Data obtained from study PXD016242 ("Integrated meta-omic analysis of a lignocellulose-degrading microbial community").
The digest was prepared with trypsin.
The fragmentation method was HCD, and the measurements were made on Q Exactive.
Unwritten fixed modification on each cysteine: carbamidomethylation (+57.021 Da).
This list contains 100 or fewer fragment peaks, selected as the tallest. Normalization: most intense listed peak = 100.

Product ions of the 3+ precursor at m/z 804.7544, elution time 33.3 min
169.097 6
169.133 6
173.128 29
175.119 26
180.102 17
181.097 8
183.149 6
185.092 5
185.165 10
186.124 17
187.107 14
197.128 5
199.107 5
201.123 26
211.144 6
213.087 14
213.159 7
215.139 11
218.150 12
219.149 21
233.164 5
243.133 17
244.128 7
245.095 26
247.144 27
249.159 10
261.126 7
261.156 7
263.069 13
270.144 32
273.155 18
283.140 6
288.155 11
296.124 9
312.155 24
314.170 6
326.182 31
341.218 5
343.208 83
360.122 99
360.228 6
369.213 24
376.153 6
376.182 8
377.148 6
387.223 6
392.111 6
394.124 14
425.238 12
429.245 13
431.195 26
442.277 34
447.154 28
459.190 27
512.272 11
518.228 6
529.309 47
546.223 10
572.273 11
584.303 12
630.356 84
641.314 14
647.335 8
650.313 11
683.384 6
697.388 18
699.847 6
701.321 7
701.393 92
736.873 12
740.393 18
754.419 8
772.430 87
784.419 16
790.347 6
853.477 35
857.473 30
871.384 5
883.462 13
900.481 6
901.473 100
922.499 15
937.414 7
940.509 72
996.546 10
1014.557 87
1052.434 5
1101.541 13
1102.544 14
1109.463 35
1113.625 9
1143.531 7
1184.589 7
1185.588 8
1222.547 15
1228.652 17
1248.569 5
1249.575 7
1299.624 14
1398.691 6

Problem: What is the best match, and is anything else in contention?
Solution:
1) GVSGKPDVLSPM(+15.99)DVLEAATSVPAR	0.99

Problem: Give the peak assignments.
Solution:
* 901.47 = y9
* 360.12 = internal PM(+15.99)D
* 701.39 = y7
* 1014.56 = y10
* 772.43 = y8
* 630.36 = y6
* 343.21 = y3
* 940.51 = b10
* 529.31 = y5
* 853.48 = b9
* 442.28 = y4
* 270.14 = internal TSV-H2O
* 326.18 = y3-NH3
* 173.13 = internal LS-CO
* 447.15 = internal SPM(+15.99)D
* 459.19 = internal PM(+15.99)DV
* 201.12 = internal LS
* 245.10 = internal PM(+15.99)
* 175.12 = y1
* 312.16 = internal PDV
* 273.16 = internal SGK
* 740.39 = b8
* 1228.65 = y12
* 186.12 = internal GK
* 243.13 = internal LE
* 922.50 = b10-H2O
* 213.09 = internal PD
* 187.11 = internal VS
* 1299.62 = b13
* 883.46 = y9-H2O
* 429.25 = b5
* 263.07 = internal M(+15.99)D
* 736.87 = y14++
* 425.24 = internal PDVL
* 572.27 = internal PM(+15.99)DVL
* 512.27 = internal PDVLS
* 288.16 = internal TSV
* 215.14 = internal LE-CO
* 650.31 = b13++
* 185.17 = internal VL-CO
* 996.55 = y10-H2O
* 1113.63 = y11
* 754.42 = y8-H2O
* 1185.59 = b12 isotope
* 213.16 = internal VL
* 1184.59 = b12
* 701.32 = internal PM(+15.99)DVLE
* 244.13 = b3
* 283.14 = b4-H2O
* 169.10 = internal PA
* 1398.69 = b14
* 699.85 = b14++
* 314.17 = internal LEA
* 683.38 = y7-H2O
* 169.13 = internal VP-CO
* 185.09 = internal SP
* 197.13 = internal VP